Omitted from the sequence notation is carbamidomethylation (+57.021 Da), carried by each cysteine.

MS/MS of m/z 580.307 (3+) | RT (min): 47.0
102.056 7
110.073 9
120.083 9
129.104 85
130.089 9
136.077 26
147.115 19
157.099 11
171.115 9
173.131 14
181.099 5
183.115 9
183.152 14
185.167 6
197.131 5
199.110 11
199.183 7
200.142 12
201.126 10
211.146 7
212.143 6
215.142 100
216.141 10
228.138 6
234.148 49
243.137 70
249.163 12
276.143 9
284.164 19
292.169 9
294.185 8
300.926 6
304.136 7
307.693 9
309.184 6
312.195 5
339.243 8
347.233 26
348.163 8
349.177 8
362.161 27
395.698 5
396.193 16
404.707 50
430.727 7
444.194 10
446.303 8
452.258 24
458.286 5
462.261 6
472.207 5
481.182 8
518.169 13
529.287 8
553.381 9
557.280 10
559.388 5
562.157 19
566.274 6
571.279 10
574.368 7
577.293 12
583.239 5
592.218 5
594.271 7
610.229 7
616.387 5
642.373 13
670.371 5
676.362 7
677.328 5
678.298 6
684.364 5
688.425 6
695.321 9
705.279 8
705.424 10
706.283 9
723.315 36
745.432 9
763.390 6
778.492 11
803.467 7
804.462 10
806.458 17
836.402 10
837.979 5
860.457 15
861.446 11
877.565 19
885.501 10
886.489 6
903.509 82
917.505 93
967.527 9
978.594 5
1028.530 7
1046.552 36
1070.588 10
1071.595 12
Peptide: IENHNN[+0.9840]IPTMNILSK (tentative) or IEN[+0.9840]HNNIPTMNILSK (doubtful) or IENHN[+0.9840]NIPTMNILSK (doubtful)
These differ only in where the modification sits.
Source protein: Helix-turn-helix transcriptional regulator (CKN69_05805, A0A2R8A313)
Organism: Carnobacterium divergens
Neutral mass: 1737.899 Da
What each peak is for the first candidate: 147.12 (y1), 234.15 (y2), 347.23 (y3), 574.37 (y5), 806.46 (y7), 903.51 (y8), 452.26 (y8^2), 243.14 (b2), 723.32 (b6), 362.16 (b6^2), 836.40 (b7), 129.10 (y1-H2O), 130.09 (y1-NH3), 885.50 (y8-H2O), 886.49 (y8-NH3), 706.28 (b6-NH3), 215.14 (a2), 695.32 (a6), 294.19 (int. IPT-H2O), 312.20 (int. IPT), 444.19 (int. PTMN), 481.18 (int. NHNN[+0.9840]), 557.28 (int. PTMNI), 670.37 (int. PTMNIL), 102.06 (imm(E)), 110.07 (imm(H))

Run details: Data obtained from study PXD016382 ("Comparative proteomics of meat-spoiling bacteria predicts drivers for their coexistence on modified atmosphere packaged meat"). The sample: material: bacterial cells; medium: meat simulation medium; time: exponential growth phase. Digestion: trypsin. The peptide ions were fragmented by HCD; the mass spectrometer was Q Exactive HF-X.